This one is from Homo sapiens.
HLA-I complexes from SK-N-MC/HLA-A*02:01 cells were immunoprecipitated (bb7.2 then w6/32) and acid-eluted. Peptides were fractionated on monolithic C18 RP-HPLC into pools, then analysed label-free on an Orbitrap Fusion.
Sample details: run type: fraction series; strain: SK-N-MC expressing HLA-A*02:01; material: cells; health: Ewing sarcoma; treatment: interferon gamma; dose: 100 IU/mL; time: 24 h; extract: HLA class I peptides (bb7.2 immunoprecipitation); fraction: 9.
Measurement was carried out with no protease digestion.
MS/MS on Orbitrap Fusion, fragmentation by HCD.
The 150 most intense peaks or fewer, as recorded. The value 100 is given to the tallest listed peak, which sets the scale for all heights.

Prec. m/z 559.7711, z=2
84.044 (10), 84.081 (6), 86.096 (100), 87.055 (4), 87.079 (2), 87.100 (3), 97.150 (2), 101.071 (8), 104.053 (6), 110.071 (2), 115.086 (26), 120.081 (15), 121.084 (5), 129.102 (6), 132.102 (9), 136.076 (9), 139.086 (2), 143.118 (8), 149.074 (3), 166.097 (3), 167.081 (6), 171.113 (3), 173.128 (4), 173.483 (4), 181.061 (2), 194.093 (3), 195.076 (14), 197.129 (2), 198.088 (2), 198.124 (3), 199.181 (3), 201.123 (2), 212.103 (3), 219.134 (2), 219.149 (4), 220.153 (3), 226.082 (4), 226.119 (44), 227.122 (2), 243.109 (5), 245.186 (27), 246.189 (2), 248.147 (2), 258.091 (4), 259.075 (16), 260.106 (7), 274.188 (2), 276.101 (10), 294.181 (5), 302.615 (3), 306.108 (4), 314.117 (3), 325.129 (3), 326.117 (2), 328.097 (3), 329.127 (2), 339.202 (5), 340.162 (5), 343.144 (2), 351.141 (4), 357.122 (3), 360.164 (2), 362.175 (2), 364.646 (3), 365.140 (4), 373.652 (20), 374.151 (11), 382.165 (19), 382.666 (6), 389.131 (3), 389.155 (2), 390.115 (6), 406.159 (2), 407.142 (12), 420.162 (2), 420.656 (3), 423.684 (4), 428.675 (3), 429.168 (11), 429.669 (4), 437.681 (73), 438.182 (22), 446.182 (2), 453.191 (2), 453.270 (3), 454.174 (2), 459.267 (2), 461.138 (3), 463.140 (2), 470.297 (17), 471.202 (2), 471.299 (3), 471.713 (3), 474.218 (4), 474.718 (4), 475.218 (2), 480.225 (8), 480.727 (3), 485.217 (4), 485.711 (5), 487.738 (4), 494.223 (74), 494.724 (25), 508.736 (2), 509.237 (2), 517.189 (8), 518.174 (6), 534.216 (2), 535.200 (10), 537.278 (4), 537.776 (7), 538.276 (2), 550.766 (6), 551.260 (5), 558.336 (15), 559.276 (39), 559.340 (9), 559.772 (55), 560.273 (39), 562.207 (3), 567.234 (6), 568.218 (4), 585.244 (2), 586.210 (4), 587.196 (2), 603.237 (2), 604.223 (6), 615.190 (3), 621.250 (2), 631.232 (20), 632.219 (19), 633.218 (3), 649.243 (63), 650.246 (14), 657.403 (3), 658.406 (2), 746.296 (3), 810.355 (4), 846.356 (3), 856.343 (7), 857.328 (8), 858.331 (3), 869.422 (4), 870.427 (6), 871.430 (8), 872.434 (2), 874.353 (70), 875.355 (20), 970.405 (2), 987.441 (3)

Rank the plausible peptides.
QM(ox)MQNPQIL
Certainty: 0.98

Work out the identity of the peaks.
* 84.044 = immonium Q-NH3
* 86.096 = immonium L/I
* 87.055 = immonium N
* 87.100 = immonium L/I 13C
* 101.071 = a1
* 104.053 = immonium M
* 132.102 = y1
* 198.124 = internal PQ-CO
* 212.103 = b2-CH4SO
* 226.119 = internal PQ
* 227.122 = internal PQ 13C
* 243.109 = internal QN
* 245.186 = y2
* 246.189 = y2 13C
* 258.091 = b2-H2O
* 259.075 = b2-NH3
* 260.106 = internal MQ
* 276.101 = b2
* 339.202 = internal PQI
* 340.162 = internal QNP
* 343.144 = b3-CH4SO
* 374.151 = internal MQN
* 389.131 = b3-H2O
* 390.115 = b3-NH3
* 407.142 = b3
* 453.270 = y4-NH3
* 470.297 = y4
* 471.202 = b4-CH4SO
* 471.299 = y4 13C
* 517.189 = b4-H2O
* 518.174 = b4-NH3
* 535.200 = b4
* 550.766 = p-H2O²⁺
* 551.260 = p-NH3²⁺
* 559.772 = p²⁺
* 560.273 = p²⁺ 13C
* 585.244 = b5-CH4SO
* 621.250 = a5
* 631.232 = b5-H2O
* 632.219 = b5-NH3
* 633.218 = b5-NH3 13C
* 649.243 = b5
* 650.246 = b5 13C
* 746.296 = b6
* 810.355 = b7-CH4SO
* 846.356 = a7
* 856.343 = b7-H2O
* 857.328 = b7-NH3
* 858.331 = b7-NH3 13C
* 874.353 = b7
* 875.355 = b7 13C
* 970.405 = b8-NH3
* 987.441 = b8